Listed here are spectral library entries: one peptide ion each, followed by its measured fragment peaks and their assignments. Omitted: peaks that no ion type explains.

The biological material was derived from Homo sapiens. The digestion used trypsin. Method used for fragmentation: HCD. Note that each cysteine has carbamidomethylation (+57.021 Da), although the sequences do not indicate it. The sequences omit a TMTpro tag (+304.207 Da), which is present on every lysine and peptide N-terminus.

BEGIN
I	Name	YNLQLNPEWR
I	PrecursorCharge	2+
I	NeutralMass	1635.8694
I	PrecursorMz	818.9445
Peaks
112.087 <15> <imm R-NH3>
136.076 <38> <imm Y>
158.092 <19> <y1-NH3>
159.091 <20> <imm W>
175.119 <100> <y1>
305.216 <84> <whole tag>
344.172 <26> <y2-NH3>
356.193 <13> <internal-NLQ>
361.199 <70> <y2>
440.286 <16> <a1>
468.279 <26> <b1>
570.266 <30> <y4-NH3>
582.322 <36> <b2>
587.292 <40> <y4>
684.306 <23> <y5-NH3>
695.411 <23> <b3>
701.339 <15> <y5>
795.466 <10> <a4>
814.418 <14> <y6>
823.465 <44> <b4>
936.551 <15> <b5>
942.478 <23> <y7>
1050.598 <29> <b6>
1055.564 <16> <y8>
1169.602 <20> <y9>
END
Match probability: 99%

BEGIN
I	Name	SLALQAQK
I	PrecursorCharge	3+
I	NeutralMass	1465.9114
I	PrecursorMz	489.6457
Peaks
157.133 <2> <internal-LA-CO>
172.108 <2> <internal-QA-CO>
185.128 <1> <internal-LA>
200.103 <4> <internal-QA>
226.164 <2> <y1^2>
242.150 <4> <internal-LQ>
281.679 <5> <y2-NH3^2>
305.215 <6> <whole tag>
364.253 <1> <a1>
392.247 <11> <b1>
451.321 <33> <y1>
477.336 <4> <a2>
487.321 <3> <b2-H2O>
505.331 <31> <b2>
548.374 <8> <a3>
558.356 <1> <b3-H2O>
561.369 <2> <y2-H2O>
562.353 <12> <y2-NH3>
576.368 <100> <b3>
579.379 <15> <y2>
633.388 <2> <y3-NH3>
650.416 <19> <y3>
661.458 <4> <a4>
689.452 <25> <b4>
761.448 <5> <y4-NH3>
778.475 <2> <y4>
789.518 <1> <a5>
817.510 <4> <b5>
END
Match probability: 99%

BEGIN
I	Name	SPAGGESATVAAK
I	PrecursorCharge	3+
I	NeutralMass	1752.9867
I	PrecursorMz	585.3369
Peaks
226.118 <4> <internal-PAG>
242.113 <31> <internal-SAT-H2O>
244.092 <12> <internal-GGE>
260.124 <5> <internal-SAT>
305.215 <7> <whole tag>
392.248 <34> <b1>
412.183 <5> <internal-PAGGE>
451.321 <56> <y1>
522.358 <73> <y2>
532.343 <6> <a3>
560.337 <56> <b3>
579.661 <10> <precursor-NH3^3>
593.395 <100> <y3>
617.359 <43> <b4>
674.380 <53> <b5>
692.463 <20> <y4>
775.427 <11> <a6>
793.512 <9> <y5>
803.422 <72> <b6>
872.442 <18> <b7-H2O>
890.453 <18> <b7>
961.492 <12> <b8>
1044.527 <29> <b9-H2O>
1062.535 <5> <b9>
END
Match probability: 99%

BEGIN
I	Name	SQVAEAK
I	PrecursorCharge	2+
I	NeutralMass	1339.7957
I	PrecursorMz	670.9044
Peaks
305.216 <28> <whole tag>
364.252 <7> <a1>
392.246 <53> <b1>
451.320 <56> <y1>
492.311 <16> <a2>
502.293 <8> <b2-H2O>
520.306 <72> <b2>
522.357 <71> <y2>
591.378 <26> <a3>
619.373 <78> <b3>
651.401 <37> <y3>
661.900 <9> <precursor-H2O^2>
690.411 <69> <b4>
722.436 <93> <y4>
791.456 <11> <a5>
819.450 <100> <b5>
821.503 <36> <y5>
890.486 <51> <b6>
949.563 <20> <y6>
END
Match probability: 99%